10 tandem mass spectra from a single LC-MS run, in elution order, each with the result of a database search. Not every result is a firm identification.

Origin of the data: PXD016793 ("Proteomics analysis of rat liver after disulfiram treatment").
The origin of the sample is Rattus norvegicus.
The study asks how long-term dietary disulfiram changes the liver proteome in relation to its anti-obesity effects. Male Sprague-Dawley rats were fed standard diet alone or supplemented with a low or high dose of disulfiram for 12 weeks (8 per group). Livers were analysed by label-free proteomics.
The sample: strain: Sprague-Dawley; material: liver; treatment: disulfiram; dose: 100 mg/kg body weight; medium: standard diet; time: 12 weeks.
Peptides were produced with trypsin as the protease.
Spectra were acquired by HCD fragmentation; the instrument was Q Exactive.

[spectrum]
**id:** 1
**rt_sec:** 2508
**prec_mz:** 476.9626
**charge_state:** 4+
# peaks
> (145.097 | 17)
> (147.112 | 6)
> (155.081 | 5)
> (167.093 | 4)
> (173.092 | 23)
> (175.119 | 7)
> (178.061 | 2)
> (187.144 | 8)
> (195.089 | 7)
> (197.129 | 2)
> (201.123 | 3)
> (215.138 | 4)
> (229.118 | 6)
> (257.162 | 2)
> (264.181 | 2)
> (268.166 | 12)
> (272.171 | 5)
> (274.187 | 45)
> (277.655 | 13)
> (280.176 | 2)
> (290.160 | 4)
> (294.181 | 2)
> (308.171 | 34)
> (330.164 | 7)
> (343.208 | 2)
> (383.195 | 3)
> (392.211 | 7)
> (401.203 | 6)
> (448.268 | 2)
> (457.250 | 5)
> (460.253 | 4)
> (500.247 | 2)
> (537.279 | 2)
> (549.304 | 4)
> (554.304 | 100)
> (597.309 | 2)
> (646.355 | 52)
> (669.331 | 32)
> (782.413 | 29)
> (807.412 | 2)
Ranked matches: {"LTQAC[Carbamidomethyl]M[Oxidation]EGHDFHEGVR via the M+2 peak": "moderate"}
Fragment assignments:
175.12,y1
274.19,y2
460.25,y4
597.31,y5
215.14,b2
257.16,y2-NH3
197.13,b2-H2O
187.14,a2

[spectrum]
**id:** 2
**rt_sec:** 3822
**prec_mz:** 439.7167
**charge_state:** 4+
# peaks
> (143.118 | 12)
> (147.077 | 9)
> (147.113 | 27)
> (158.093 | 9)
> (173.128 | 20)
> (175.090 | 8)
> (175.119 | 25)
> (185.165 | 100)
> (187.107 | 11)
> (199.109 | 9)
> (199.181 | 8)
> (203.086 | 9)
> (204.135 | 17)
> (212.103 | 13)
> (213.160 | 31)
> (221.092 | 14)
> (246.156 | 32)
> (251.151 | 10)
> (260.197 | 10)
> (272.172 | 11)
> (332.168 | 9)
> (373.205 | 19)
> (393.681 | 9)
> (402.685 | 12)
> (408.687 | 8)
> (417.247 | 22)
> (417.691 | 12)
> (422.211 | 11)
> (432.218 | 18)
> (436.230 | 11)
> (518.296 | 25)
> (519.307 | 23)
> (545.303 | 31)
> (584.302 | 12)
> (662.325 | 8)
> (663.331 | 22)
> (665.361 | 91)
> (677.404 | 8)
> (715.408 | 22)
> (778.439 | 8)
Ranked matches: unknown

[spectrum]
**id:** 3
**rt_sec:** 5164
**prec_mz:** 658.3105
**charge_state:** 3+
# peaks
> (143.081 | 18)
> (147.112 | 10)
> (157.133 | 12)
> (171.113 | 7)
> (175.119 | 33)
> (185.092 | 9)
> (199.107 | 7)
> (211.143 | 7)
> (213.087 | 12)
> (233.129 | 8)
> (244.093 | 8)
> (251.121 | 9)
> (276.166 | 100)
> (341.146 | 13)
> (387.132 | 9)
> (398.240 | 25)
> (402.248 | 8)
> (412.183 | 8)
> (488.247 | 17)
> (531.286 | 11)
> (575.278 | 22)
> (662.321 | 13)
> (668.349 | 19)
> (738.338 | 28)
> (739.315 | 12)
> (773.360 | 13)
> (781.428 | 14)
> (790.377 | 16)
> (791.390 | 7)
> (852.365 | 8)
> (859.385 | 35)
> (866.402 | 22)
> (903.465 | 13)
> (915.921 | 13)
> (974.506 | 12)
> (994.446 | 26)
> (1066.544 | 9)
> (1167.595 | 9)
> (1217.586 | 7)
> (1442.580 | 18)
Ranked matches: {"AAIGDTTVQDIQYSPDTR, carrying a sodium ion in place of a proton (+21.982 Da) at an undetermined site": "high"}
Fragment assignments:
175.12,y1
276.17,y2
488.25,y4
575.28,y5
738.34,y6
866.40,y7
773.36,y13++
859.39,y15++
915.92,y16++
143.08,b2
994.45,b10
1217.59,b12-H2O
171.11,internal IG
185.09,internal SP
213.09,internal PD

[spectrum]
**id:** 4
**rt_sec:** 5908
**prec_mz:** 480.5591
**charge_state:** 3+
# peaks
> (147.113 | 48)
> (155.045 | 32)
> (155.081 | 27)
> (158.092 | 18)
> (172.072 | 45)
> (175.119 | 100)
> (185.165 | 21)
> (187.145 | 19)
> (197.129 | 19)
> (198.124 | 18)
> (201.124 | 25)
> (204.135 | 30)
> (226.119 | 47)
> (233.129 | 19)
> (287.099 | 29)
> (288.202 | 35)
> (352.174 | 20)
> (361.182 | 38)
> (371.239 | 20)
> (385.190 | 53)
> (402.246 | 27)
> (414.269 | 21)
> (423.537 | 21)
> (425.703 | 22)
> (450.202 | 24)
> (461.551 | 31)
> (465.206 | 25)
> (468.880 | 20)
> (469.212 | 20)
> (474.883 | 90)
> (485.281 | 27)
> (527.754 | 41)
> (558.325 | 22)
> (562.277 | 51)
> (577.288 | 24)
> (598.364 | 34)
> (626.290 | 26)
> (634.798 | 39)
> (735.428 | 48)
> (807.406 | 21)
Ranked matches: {"GNDVLVIEC[Carbamidomethyl]NLR and a calcium ion in place of two protons (+37.947 Da), position not fixed by the fragments": "high"}
Source protein: Carbamoyl-phosphate synthase [ammonia], mitochondrial (Cps1, P07756)
Organism: Rattus norvegicus
Fragment assignments:
175.12,y1
288.20,y2
402.25,y3
562.28,y4
527.75,y8++
577.29,y9++
634.80,y10++
423.54,y10+++
461.55,y11+++
172.07,b2
287.10,b3
158.09,y1-NH3
626.29,y10-NH3++
155.05,b2-NH3
474.88,p-NH3+++

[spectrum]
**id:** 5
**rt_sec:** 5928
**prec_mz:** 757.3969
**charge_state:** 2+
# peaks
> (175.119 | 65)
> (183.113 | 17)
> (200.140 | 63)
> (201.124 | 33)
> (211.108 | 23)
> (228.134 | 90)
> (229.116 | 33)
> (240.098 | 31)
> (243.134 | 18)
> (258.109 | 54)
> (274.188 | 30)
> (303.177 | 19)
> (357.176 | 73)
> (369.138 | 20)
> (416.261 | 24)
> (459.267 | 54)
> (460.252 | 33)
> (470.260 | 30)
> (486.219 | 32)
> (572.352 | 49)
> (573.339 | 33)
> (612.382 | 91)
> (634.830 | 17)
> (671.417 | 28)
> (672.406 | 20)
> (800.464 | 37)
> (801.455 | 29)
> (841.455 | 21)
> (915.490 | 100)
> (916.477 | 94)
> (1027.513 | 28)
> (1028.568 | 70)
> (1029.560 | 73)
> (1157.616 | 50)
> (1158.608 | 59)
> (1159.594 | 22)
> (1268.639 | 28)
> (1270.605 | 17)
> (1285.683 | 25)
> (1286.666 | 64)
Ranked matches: {"VQQ[Deamidated]EIDEVIGQVR": "very high"}
Elemental formula: C64H108N18O24
Bond coverage: 10 of 12
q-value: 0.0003
Fragment assignments:
175.12,y1
274.19,y2
459.27,y4
572.35,y5
671.42,y6
800.46,y7
915.49,y8
1028.57,y9
1157.62,y10
1286.67,y11
228.13,b2
357.18,b3
486.22,b4
1268.64,y11-H2O
634.83,y11-H2O++
211.11,b2-NH3
200.14,a2
201.12,internal ID-CO
229.12,internal ID
243.13,internal EI
258.11,internal QQ[Deamidated]

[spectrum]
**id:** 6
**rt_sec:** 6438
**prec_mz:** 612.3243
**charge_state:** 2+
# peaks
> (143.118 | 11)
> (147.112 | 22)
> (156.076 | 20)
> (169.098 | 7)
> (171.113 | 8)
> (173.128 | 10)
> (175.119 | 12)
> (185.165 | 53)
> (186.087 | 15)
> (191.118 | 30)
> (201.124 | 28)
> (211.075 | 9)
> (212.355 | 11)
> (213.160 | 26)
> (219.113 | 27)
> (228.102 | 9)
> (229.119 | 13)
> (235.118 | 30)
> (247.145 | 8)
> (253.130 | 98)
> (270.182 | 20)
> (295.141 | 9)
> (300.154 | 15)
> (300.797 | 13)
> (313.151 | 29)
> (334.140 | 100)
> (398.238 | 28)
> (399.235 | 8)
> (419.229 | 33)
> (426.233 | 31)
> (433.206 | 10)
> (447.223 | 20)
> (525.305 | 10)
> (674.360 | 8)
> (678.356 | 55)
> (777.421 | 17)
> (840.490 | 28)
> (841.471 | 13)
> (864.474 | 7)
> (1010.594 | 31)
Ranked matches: {"FADIVPTNIPH": "very high"}
Elemental formula: C57H86N14O16
Bond coverage: 6 of 10
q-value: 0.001
Fragment assignments:
156.08,y1
253.13,y2
678.36,y6
777.42,y7
219.11,b2
334.14,b3
447.22,b4
235.12,y2-H2O
191.12,a2
419.23,a4
295.14,internal PTN-H2O
300.15,internal ADI
313.15,internal PTN
426.23,internal PTNI

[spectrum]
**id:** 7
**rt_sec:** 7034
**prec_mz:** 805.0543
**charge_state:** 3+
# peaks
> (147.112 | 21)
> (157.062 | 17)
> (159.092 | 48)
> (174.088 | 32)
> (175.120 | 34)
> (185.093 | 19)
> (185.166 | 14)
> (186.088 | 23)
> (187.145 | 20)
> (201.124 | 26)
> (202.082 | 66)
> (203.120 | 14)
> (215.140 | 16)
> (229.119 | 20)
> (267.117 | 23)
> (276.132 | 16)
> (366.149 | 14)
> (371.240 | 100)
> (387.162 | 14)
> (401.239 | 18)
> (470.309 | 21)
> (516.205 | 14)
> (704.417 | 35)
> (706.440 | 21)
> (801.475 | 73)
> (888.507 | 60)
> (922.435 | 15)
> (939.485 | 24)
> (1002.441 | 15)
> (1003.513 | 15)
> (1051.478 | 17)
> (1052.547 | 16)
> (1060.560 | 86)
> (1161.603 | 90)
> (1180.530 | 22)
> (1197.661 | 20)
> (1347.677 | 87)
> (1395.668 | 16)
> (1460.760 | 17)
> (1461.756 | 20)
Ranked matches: {"NSGQEASFMIWTGDSPPHVPVR via the M+1 peak": "very high"}
Elemental formula: C106H158N30O33S
Bond coverage: 13 of 21
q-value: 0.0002
Source protein: Cyclic GMP-AMP phosphodiesterase SMPDL3A (Smpdl3a, Q641Z7)
Organism: Rattus norvegicus
Fragment assignments:
175.12,y1
371.24,y3
470.31,y4
704.42,y6
801.48,y7
401.24,y7++
888.51,y8
1060.56,y10
1161.60,y11
1347.68,y12
1460.76,y13
202.08,b2
387.16,b4
516.21,b5
174.09,a2
185.09,internal SP
186.09,internal GQ
366.15,internal SFM
159.09,imm(W)
1461.76,y13 isotope

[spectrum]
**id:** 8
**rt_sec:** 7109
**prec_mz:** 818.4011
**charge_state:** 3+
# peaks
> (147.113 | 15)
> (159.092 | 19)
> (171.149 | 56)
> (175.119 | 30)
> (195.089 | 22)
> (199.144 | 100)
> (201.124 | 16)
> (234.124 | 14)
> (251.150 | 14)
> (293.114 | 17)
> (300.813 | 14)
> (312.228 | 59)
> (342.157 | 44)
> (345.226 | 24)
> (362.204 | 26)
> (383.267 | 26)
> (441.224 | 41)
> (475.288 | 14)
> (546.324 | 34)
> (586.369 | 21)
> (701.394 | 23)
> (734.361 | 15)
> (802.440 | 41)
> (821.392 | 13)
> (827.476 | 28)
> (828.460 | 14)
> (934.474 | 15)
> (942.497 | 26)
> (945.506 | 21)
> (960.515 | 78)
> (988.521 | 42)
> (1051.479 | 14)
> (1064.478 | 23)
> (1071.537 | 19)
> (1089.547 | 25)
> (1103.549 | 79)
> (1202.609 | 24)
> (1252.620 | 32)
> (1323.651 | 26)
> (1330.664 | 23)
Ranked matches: {"GHFVPPGETEAGAVDWTDQLGLR via the M+1 peak": "very high"}
Elemental formula: C109H162N30O35
Bond coverage: 14 of 22
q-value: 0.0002
Source protein: Tankyrase 1 binding protein 1 (Tnks1bp1, D3ZF26)
Organism: Rattus norvegicus
Fragment assignments:
175.12,y1
345.23,y3
586.37,y5
701.39,y6
802.44,y7
988.52,y8
1103.55,y9
1202.61,y10
1330.66,y12
195.09,b2
342.16,b3
441.22,b4
821.39,b8
1051.48,b10
159.09,imm(W)

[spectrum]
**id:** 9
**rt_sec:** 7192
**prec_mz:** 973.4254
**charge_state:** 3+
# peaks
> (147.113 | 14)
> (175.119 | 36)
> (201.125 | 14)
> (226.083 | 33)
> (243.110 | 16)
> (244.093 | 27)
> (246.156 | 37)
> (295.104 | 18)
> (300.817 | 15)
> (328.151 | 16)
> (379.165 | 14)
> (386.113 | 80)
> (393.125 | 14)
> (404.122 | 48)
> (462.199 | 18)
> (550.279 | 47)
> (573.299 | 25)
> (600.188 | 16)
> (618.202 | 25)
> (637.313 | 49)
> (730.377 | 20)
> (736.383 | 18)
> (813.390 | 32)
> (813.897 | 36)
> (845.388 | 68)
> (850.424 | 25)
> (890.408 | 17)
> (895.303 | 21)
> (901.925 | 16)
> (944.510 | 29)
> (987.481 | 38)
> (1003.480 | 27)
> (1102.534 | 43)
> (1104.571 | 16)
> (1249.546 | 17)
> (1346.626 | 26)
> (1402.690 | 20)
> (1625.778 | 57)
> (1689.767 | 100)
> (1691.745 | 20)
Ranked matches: {"ENC[Carbamidomethyl]MTNYTTIPTEIM[Oxidation]DHNVSPFMR via the M+1 peak": "high"}
Elemental formula: C122H189N33O42S4
Bond coverage: 11 of 23
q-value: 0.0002
Source protein: Sulfotransferase 1A1 (Sult1a1, P17988)
Organism: Rattus norvegicus
Fragment assignments:
175.12,y1
550.28,y4
637.31,y5
736.38,y6
850.42,y7
987.48,y8
1249.55,y10
1689.77,y14
845.39,y14++
901.93,y15++
244.09,b2
404.12,b3
1625.78,y14-CH4SO
813.39,y14-CH4SO++
226.08,b2-H2O
386.11,b3-H2O
618.20,b5-H2O
895.30,b7-H2O
328.15,internal PTE
393.13,internal C[Carbamidomethyl]MT
813.90,y14-CH4SO++ isotope

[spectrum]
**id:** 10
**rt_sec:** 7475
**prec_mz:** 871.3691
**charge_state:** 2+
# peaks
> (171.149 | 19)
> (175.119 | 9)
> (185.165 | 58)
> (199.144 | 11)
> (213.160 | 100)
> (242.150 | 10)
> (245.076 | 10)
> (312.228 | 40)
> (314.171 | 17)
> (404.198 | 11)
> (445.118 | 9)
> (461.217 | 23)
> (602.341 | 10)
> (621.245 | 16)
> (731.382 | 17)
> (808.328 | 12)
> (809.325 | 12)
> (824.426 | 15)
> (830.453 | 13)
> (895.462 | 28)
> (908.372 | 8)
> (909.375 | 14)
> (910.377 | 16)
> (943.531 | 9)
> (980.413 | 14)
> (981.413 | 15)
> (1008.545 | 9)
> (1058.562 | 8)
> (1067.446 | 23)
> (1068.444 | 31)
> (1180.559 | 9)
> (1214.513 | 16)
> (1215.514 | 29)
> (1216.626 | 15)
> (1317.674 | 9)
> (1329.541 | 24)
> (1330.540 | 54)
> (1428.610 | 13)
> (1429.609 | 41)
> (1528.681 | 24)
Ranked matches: {"C[Pyro-carbamidomethyl]WDEC[Carbamidomethyl]IASSQYLAR": "low"}
Fragment assignments:
175.12,y1
824.43,y7
895.46,y8
1008.55,y9
445.12,b3